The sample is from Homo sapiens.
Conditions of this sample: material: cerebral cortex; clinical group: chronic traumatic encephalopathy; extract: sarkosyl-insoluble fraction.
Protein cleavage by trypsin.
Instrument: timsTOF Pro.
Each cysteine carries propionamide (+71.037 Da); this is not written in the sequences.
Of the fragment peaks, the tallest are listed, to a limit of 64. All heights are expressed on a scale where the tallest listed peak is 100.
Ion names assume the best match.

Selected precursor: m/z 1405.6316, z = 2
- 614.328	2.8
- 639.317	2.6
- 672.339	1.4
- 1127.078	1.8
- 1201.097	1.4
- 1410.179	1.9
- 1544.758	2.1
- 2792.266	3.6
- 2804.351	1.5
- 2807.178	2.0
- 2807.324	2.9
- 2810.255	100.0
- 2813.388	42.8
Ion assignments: 2810.26 prec, 639.32 y7, 672.34 b6
Leading candidate: IGWSLDSCSTQLGEEPFSYGYGGTGK
Est. probability: 60%